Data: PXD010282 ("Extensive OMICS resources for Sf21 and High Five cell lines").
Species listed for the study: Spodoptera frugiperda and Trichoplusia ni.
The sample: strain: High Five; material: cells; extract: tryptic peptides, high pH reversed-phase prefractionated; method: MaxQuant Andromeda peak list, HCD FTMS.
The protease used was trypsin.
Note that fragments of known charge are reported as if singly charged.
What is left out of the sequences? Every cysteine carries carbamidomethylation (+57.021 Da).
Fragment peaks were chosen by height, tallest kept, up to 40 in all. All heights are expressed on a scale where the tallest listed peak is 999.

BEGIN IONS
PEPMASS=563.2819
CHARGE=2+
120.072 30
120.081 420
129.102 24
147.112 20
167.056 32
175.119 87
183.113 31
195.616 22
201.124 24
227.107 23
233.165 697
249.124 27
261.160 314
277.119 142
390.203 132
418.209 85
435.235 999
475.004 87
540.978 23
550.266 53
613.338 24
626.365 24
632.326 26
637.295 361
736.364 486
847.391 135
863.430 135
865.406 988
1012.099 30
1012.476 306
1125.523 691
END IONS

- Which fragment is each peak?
  175.12 is y1, 435.24 is y3, 550.27 is y4, 637.30 is y5, 736.36 is y6, 865.41 is y7, 1012.48 is y8, 261.16 is b2, 390.20 is b3, 418.21 is y3-NH3, 847.39 is y7-H2O, 233.17 is a2, 249.12 is FE-CO internal, 277.12 is FE internal, 120.08 is Imm-F

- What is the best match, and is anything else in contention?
  LFEVSDPYR
Confidence in the match: 0.99
Other candidates: n/a

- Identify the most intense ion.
  The peak at m/z 435.235 is the ion y3, which here means the last 3 residues (PYR), charge 1+.